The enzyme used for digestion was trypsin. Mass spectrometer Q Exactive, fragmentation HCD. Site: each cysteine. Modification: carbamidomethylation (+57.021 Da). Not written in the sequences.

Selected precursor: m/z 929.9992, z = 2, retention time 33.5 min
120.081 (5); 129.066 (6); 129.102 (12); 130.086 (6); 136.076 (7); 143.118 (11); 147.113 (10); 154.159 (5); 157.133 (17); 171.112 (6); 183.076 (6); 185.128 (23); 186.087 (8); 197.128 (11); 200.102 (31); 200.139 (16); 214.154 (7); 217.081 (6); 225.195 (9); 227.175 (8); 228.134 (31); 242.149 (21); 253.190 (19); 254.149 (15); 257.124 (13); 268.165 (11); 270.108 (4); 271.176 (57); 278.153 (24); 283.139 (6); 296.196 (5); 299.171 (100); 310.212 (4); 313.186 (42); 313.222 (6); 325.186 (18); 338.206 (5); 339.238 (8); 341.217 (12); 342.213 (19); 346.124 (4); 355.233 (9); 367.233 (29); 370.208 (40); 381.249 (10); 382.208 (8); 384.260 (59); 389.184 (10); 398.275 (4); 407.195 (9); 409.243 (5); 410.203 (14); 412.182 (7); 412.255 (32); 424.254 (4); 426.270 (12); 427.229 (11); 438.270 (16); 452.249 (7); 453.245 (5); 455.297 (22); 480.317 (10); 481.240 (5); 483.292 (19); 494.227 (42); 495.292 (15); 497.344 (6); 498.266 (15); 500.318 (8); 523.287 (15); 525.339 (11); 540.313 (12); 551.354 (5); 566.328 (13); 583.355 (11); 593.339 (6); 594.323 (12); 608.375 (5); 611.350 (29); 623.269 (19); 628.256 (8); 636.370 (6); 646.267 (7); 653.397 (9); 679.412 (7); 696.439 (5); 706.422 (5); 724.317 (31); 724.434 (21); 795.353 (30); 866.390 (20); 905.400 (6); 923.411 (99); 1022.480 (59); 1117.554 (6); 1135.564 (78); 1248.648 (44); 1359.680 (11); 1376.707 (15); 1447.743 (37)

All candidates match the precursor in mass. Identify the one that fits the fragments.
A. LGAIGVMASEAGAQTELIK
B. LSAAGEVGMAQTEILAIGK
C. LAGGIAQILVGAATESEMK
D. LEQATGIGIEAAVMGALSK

Choose C, LAGGIAQILVGAATESEMK. Matched b and y fragment ions: 6 for A, 1 for B, 21 for C and 1 for D.

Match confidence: 99%
Assignments: 129.066 [int AG], 129.102 [y1-H2O], 130.086 [y1-NH3], 143.118 [int GI-CO], 147.113 [y1], 157.133 [a2], 171.112 [int GI], 185.128 [b2], 186.087 [int AGG], 200.102 [int AQ], 214.154 [a3], 217.081 [int ES], 227.175 [int IL], 228.134 [int GGI], 242.149 [b3], 271.176 [a4], 278.153 [y2], 299.171 [b4], 313.186 [int IAQ], 341.217 [int LVGA], 346.124 [int ESE], 355.233 [int QIL], 370.208 [int GIAQ], 384.260 [a5], 389.184 [y3-H2O], 407.195 [y3], 412.255 [b5], 426.270 [int IAQI], 455.297 [a6], 483.292 [b6], 494.227 [y4], 583.355 [a7], 593.339 [b7-H2O], 594.323 [b7-NH3], 611.350 [b7], 623.269 [y5], 696.439 [a8], 706.422 [b8-H2O], 724.317 [y6], 724.434 [b8], 795.353 [y7], 866.390 [y8], 905.400 [y9-H2O], 923.411 [y9], 1022.480 [y10], 1117.554 [y11-H2O], 1135.564 [y11], 1248.648 [y12], 1359.680 [y13-NH3], 1376.707 [y13], 1447.743 [y14]